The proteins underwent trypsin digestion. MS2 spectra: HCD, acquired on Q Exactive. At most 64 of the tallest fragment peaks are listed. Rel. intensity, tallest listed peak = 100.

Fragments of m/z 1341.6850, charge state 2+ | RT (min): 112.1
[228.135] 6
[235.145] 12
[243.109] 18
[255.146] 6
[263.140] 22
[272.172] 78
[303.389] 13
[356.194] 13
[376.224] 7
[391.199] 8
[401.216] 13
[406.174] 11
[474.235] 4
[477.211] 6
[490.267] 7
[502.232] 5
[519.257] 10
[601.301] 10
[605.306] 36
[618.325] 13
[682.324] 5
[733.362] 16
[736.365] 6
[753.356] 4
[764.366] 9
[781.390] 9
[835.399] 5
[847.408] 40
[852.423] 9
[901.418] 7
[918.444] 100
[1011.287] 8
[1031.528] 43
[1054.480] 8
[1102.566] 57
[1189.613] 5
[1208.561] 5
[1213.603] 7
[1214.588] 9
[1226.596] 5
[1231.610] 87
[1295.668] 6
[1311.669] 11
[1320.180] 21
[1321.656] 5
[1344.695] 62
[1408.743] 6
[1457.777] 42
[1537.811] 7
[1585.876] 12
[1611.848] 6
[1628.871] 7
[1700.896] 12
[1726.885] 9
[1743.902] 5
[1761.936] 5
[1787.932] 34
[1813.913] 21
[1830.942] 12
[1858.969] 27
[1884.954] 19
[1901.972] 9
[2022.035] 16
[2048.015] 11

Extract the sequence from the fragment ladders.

Since the precursor at m/z 1341.6850 has charge 2+, its neutral mass is 2681.355 Da.

Start at 19.018 (water plus a proton) and follow the y series from the C-terminus:
y2 272.172: +253.154 = possibly P + R
y3 401.216: +129.044 = E
y5 605.306: +204.090 = possibly F + G
y6 733.362: +128.056 = Q
y7 847.408: +114.046 = N
y8 918.444: +71.036 = A
y9 1031.528: +113.084 = L/I
y10 1102.566: +71.038 = A
y11 1231.610: +129.044 = E
y12 1344.695: +113.085 = L/I
y13 1457.777: +113.082 = L/I
y14 1628.871: +171.094 = K(+43.01)
y15 1743.902: +115.031 = D
y16 1830.942: +87.040 = S
y17 1901.972: +71.030 = A
Subtracting the last y ion from MH+: 780.39 = a gap, left open

Here is the b series, read from the N-terminus and starting from a proton (1.007):
b2 263.140: +262.133 = possibly V + Y
b3 376.224: +113.084 = L/I
b4 490.267: +114.043 = N
b5 618.325: +128.058 = Q
b6 781.390: +163.065 = Y
b7 852.423: +71.033 = A
b9 1054.480: +202.057 = possibly D + S

Reading, N- to C-terminus: [gap 262.133]LNQYASDK[+43.0058]LLEALANQ[gap 204.090]E[gap 253.154] (unresolved stretches are given as masses). Leu and Ile weigh the same, so both are written L.

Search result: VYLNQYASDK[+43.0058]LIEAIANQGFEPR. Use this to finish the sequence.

VY accounts for the 262.133 gap (calc. 262.132).
GF accounts for the 204.090 gap (calc. 204.090).
PR accounts for the 253.154 gap (calc. 253.154).
Its calculated mass is 2681.345 Da, and the precursor gives 2681.355.

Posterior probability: 90%
Fragment annotation: y8 = 918.444, y11 = 1231.610, y2 = 272.172, y12 = 1344.695, y10 = 1102.566, y9 = 1031.528, y13 = 1457.777, y7 = 847.408, y5 = 605.306, b2 = 263.140, y16-NH3 = 1813.913, y17-NH3 = 1884.954, int(NQ) = 243.109, y6 = 733.362, int(LNQ) = 356.194, y3 = 401.216, b5 = 618.325, a2 = 235.145, y16 = 1830.942, y18-NH3 = 2048.015, int(NQY) = 406.174, int(YLNQ) = 519.257, b5-NH3 = 601.301, b6-NH3 = 764.366, y15-NH3 = 1726.885, b7 = 852.423, y17 = 1901.972, b6 = 781.390, y11-NH3 = 1214.588, int(YLN) = 391.199, b9 = 1054.480, y8-NH3 = 901.418, b3 = 376.224, b4 = 490.267, y11-H2O = 1213.603, y14 = 1628.871, y14-NH3 = 1611.848, int(NQYA) = 477.211, y2-NH3 = 255.146, int(LN) = 228.135, b11-NH3 = 1321.656, b7-NH3 = 835.399, b10-NH3 = 1208.561, y15 = 1743.902